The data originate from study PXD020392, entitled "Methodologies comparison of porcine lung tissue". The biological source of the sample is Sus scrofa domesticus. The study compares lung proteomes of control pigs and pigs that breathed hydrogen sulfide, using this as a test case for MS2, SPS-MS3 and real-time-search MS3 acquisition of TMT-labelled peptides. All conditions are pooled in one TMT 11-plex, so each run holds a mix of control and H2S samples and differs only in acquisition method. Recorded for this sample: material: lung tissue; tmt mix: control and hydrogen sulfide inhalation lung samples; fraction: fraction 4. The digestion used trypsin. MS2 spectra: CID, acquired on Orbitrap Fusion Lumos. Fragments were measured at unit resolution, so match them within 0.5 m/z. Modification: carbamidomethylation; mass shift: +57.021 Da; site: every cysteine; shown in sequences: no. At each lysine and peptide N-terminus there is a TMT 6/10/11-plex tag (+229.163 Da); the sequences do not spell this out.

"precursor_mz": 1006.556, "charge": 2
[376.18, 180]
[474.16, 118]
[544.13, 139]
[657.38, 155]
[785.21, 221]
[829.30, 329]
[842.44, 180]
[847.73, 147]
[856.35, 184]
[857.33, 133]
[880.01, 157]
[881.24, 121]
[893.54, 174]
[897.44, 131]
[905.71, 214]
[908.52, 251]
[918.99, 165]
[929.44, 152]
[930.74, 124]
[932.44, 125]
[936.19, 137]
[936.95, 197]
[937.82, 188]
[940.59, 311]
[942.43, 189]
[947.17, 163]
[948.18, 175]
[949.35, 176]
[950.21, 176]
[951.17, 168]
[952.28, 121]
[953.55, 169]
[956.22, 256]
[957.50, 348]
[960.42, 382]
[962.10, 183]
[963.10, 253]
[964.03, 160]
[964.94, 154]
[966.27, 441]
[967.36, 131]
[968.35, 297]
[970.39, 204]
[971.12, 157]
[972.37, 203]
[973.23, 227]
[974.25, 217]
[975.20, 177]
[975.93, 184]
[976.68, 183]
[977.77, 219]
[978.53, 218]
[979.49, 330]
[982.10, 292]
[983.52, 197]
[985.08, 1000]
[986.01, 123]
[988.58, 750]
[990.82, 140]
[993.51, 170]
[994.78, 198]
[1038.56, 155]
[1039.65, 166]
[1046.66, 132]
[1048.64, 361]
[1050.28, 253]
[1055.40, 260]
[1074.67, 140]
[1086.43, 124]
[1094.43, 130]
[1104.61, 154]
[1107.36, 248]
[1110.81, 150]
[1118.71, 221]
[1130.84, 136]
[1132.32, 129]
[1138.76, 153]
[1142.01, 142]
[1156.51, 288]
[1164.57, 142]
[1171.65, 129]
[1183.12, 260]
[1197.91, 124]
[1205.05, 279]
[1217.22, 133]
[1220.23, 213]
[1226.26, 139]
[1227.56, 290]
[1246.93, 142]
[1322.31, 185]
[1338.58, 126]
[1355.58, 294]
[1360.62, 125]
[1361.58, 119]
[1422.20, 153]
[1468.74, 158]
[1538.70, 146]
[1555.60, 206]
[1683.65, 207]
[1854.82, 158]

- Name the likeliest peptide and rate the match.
  VQSLQATFGTFESIVR (confidence 99%)

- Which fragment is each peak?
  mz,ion
474.16,y_4
544.13,b_3
657.38,b_4
842.44,y_15^2
856.35,b_6
908.52,y_8
929.44,a_7
940.59,b_7-NH3
957.50,b_7
1055.40,y_9
1104.61,b_8
1156.51,y_10
1227.56,y_11
1338.58,y_12-NH3
1355.58,y_12
1468.74,y_13
1538.70,b_12
1555.60,y_14
1683.65,y_15

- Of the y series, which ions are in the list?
  y4, y8, y9, y10, y11, y12, y13, y14 and y15.

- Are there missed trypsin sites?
  None were missed.